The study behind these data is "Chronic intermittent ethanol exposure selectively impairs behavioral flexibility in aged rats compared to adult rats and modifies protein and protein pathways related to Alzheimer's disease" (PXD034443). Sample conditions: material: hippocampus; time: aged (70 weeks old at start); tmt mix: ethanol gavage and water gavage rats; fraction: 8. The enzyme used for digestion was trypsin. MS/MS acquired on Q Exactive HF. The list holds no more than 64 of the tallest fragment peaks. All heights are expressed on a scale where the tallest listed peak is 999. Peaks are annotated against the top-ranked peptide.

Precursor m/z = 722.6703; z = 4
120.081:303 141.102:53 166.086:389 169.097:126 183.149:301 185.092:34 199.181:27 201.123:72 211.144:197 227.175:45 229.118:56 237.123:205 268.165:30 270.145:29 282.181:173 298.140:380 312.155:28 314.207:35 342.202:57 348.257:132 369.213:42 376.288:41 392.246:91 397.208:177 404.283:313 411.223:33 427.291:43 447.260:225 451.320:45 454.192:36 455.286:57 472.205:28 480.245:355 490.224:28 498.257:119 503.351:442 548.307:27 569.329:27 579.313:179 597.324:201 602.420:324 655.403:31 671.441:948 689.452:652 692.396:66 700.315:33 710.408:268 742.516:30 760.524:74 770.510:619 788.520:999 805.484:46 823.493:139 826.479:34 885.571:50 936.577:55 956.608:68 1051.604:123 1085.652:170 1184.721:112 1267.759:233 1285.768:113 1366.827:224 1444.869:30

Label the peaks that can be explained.
788.520 -> b5+, 671.441 -> b4-H2O+, 689.452 -> b4+, 770.510 -> b5-H2O+, 503.351 -> b2+, 166.086 -> y1+, 298.140 -> int PAE, 602.420 -> b3+, 404.283 -> b1+, 120.081 -> imm. F, 183.149 -> int PI-CO, 1267.759 -> b10-H2O+, 447.260 -> y4+, 1366.827 -> b11-H2O+, 237.123 -> y2+, 597.324 -> int PAEVTV, 211.144 -> int PI, 397.208 -> int VPAE, 282.181 -> int PIA, 1085.652 -> b8+, 169.097 -> int PA, 498.257 -> int PAEVT, 1285.768 -> b10+, 1184.721 -> b9+, 760.524 -> a5+, 201.123 -> int VT, 956.608 -> b7+, 342.202 -> int LLD, 455.286 -> int ILLD, 229.118 -> int EV, 141.102 -> int PA-CO, 885.571 -> b6+, 227.175 -> int IL, 427.291 -> int TVIL, 376.288 -> a1+, 314.207 -> int TVI, 268.165 -> int VPA, 199.181 -> int IL-CO, 548.307 -> y5+

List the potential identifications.
[+304.2071]-VVVSVPAEVTVILLDIEGTTTPIAF
Estimated confidence: very high

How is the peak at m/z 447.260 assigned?
At m/z 447.260 the ion is y4+, which denotes the last 4 residues (PIAF), charge 1+.

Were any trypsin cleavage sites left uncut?
Missed sites: 0.

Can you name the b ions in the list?
b1, b2, b3, b4, b5, b6, b7, b8, b9 and b10.

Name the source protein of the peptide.
Enolase-phosphatase E1 (Enoph1, Q5PPH0), residues 2 to 26.